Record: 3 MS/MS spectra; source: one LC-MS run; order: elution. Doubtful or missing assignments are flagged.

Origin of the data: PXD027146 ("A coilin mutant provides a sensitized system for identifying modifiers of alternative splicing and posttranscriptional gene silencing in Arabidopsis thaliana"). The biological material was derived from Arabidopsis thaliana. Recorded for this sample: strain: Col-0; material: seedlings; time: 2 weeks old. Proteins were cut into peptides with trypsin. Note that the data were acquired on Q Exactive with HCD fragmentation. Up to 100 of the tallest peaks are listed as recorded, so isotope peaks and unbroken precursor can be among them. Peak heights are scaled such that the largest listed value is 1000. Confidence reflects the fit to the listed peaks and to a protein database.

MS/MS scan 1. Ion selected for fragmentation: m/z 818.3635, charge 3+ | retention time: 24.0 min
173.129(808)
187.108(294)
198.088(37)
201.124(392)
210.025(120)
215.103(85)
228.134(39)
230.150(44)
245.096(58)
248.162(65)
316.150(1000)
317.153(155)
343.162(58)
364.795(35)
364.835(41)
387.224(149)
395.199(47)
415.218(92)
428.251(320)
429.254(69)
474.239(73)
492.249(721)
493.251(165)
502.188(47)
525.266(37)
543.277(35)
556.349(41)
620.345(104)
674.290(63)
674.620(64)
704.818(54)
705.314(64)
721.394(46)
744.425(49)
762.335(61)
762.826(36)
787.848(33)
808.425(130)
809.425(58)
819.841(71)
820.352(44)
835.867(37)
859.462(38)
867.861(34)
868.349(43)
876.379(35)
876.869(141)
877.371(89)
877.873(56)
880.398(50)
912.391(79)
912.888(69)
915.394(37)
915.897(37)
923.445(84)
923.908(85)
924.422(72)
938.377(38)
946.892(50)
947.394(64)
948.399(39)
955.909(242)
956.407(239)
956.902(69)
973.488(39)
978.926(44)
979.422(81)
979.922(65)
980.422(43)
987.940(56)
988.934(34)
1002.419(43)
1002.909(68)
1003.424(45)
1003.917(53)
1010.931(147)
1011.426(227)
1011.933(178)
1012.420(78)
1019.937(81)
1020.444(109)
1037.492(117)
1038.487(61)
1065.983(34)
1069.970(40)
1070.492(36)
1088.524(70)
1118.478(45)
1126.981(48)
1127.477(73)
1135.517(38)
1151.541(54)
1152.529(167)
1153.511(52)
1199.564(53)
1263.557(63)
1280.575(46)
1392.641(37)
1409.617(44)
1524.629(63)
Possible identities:
#1 SLDVQSANNDEQN[+0.9840]NDSTKPM[+15.9949]TK (fairly high)
#2 SLDVQSANNDEQ[+0.9840]NNDSTKPM[+15.9949]TK (very low)
Elemental formula: C96H157N29O44S | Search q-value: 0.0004
Peak identities (best match):
| m/z | ion |
|---|---|
| 248.162 | y2 +TK |
| 395.199 | y3 +M[+15.9949] |
| 492.249 | y4 +P |
| 620.345 | y5 +K |
| 721.394 | y6 +T |
| 808.425 | y7 +S |
| 923.445 | y8 +D |
| 1037.492 | y9 +N |
| 1152.529 | y10 +N[+0.9840] |
| 1280.575 | y11 +Q |
| 1409.617 | y12 +E |
| 705.314 | y12^2 |
| 1524.629 | y13 +D |
| 762.826 | y13^2 |
| 876.869 | y15^2 +NN |
| 912.391 | y16^2 +A |
| 955.909 | y17^2 +S |
| 1019.937 | y18^2 +Q |
| 1126.981 | y20^2 +DV |
| 201.124 | b2 +SL |
| 316.150 | b3 +D |
| 415.218 | b4 +V |
| 543.277 | b5 +Q |
| 230.150 | y2-H2O |
| 428.251 | y4-CH4SO |
| 474.239 | y4-H2O |
| 556.349 | y5-CH4SO |
| 744.425 | y7-CH4SO |
| 1088.524 | y10-CH4SO |
| 1263.557 | y11-NH3 |
| 867.861 | y15-H2O^2 |
| 868.349 | y15-NH3^2 |
| 923.908 | y17-CH4SO^2 |
| 946.892 | y17-H2O^2 |
| 947.394 | y17-NH3^2 |
| 987.940 | y18-CH4SO^2 |
| 1010.931 | y18-H2O^2 |
| 1011.426 | y18-NH3^2 |
| 1118.478 | y20-NH3^2 |
| 525.266 | b5-H2O |
| 173.129 | a2 |
| 387.224 | a4 |
| 187.108 | int DV-CO |
| 215.103 | int DV |
| 228.134 | int VQ |
| 245.096 | int PM[+15.9949] |
| 343.162 | int DVQ |
| 317.153 | b3 iso1 |
| 429.254 | y4-CH4SO iso1 |
| 493.251 | y4 iso1 |
| 809.425 | y7 iso1 |
| 877.371 | y15^2 iso1 |
| 877.873 | y15^2 iso2 |
| 912.888 | y16^2 iso1 |
| 956.407 | y17^2 iso1 |
| 956.902 | y17^2 iso2 |
| 1011.933 | y18-NH3^2 iso1 |
| 1020.444 | y18^2 iso1 |
| 1038.487 | y9 iso1 |
| 1127.477 | y20^2 iso1 |

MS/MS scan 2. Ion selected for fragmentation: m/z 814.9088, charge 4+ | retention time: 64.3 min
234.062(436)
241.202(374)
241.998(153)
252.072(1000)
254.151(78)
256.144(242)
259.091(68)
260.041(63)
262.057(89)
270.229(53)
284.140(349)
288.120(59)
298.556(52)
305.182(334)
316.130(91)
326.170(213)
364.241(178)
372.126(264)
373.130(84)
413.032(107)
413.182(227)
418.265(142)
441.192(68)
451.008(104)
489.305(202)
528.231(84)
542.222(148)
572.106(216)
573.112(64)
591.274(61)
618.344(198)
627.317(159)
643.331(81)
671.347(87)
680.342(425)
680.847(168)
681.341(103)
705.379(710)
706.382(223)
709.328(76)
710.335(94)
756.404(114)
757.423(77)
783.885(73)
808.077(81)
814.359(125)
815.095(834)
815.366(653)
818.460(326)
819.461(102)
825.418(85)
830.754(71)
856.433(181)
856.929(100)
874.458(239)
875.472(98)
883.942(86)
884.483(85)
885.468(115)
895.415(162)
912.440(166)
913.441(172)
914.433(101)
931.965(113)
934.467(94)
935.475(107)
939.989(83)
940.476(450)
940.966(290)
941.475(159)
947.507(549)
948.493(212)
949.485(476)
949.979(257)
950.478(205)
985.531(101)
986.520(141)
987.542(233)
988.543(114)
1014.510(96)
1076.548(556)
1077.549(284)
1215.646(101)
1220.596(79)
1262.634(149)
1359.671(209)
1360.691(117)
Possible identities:
#1 LSANKELQTPAKEN[+0.9840]GEVSPWEELSEALSAK (low)
#2 LSAN[+0.9840]KELQTPAKENGEVSPWEELSEALSAK (very low)
#3 LSANKELQ[+0.9840]TPAKENGEVSPWEELSEALSAK (very low)
Peak identities (best match):
| m/z | ion |
|---|---|
| 305.182 | y3 +SAK |
| 418.265 | y4 +L |
| 489.305 | y5 +A |
| 618.344 | y6 +E |
| 705.379 | y7 +S |
| 818.460 | y8 +L |
| 947.507 | y9 +E |
| 1076.548 | y10 +E |
| 1262.634 | y11 +W |
| 1359.671 | y12 +P |
| 680.342 | y12^2 |
| 643.331 | b6 |
| 884.483 | b8 +LQ |
| 985.531 | b9 +T |
| 856.433 | b16^2 |
| 949.485 | b18^2 +VS |
| 671.347 | y12-H2O^2 |
| 254.151 | b3-H2O |
| 940.476 | b18-H2O^2 |
| 940.966 | b18-NH3^2 |
| 256.144 | int PW-CO |
| 259.091 | int EE |
| 284.140 | int PW |
| 288.120 | int SEA |
| 316.130 | int WE |
| 413.182 | int PWE |
| 542.222 | int PWEE |
| 680.847 | y12^2 iso1 |
| 706.382 | y7 iso1 |
| 819.461 | y8 iso1 |
| 856.929 | b16^2 iso1 |
| 941.475 | b18-NH3^2 iso1 |
| 949.979 | b18^2 iso1 |
| 950.478 | b18^2 iso2 |
| 1077.549 | y10 iso1 |

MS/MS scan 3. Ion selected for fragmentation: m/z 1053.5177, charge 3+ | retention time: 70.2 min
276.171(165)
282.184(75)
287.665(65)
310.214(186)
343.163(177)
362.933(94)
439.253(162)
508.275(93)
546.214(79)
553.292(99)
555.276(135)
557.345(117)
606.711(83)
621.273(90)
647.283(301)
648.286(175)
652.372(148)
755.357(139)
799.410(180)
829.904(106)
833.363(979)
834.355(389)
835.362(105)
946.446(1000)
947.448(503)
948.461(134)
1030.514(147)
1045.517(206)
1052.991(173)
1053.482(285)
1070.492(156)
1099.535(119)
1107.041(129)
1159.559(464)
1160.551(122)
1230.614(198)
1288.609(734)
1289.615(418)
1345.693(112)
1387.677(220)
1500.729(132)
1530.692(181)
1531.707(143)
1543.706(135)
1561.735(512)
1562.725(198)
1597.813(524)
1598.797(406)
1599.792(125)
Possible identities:
#1 FKPLAGTDEASLDSEPLVENVLWN[-17.0265]GNMTK (very low)
#2 FKPLAGTDEASLDSEPLVENVLWNGN[-17.0265]MTK (very low)
Peak identities (best match):
| m/z | ion |
|---|---|
| 647.283 | y6 |
| 833.363 | y7 +W |
| 946.446 | y8 +L |
| 1045.517 | y9 +V |
| 1159.559 | y10 +N |
| 1288.609 | y11 +E |
| 1387.677 | y12 +V |
| 1500.729 | y13 +L |
| 1597.813 | y14 +P |
| 799.410 | y14^2 |
| 276.171 | b2 +FK |
| 557.345 | b5 +PLA |
| 1030.514 | b10 |
| 1230.614 | b12 +SL |
| 1561.735 | b15 +DSE |
| 829.904 | b16^2 +P |
| 1107.041 | b21^2 |
| 1099.535 | b11-H2O |
| 1543.706 | b15-H2O |
| 282.184 | int PLA |
| 310.214 | int PLV |
| 343.163 | int VEN |
| 439.253 | int EPLV |
| 555.276 | int PLAGTD |
| 652.372 | int PLVENV |
| 648.286 | y6 iso1 |
| 947.448 | y8 iso1 |
| 1289.615 | y11 iso1 |